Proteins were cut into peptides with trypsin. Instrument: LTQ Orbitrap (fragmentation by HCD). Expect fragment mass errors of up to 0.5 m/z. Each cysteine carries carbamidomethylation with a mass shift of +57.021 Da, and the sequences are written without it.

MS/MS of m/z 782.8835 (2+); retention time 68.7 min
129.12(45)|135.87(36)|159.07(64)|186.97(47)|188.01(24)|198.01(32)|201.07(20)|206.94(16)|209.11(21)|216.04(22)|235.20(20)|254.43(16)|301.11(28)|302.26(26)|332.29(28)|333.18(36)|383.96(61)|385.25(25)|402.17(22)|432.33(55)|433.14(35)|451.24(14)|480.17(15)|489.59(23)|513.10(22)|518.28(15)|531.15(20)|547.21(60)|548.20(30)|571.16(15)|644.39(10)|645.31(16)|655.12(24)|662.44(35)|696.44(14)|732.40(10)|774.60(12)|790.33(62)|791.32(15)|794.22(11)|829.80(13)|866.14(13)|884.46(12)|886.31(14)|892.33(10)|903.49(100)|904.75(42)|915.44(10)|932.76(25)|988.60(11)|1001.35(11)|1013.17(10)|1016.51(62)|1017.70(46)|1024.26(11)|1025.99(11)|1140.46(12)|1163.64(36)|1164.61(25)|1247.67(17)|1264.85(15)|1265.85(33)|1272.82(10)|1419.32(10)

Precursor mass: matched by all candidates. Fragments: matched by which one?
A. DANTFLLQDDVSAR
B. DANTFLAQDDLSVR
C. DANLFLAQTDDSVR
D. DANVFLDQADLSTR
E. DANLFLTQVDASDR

A = DANTFLLQDDVSAR.

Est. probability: 99%
Labelled peaks:
mz,ion
903.49,y_8
159.07,a_2
790.33,y_7
1016.51,y_9
547.21,y_5
432.33,y_4
186.97,b_2
1017.70,y_9 M+1
1163.64,y_10
333.18,y_3
662.44,y_6 or b_6
301.11,b_3
1164.61,y_10 M+1
385.25,b_4-NH3
402.17,b_4
531.15,b_5-H2O
1247.67,y_11-NH3
645.31,b_6-NH3 or y_6-NH3
791.32,y_7 M+1
644.39,b_6-H2O or y_6-H2O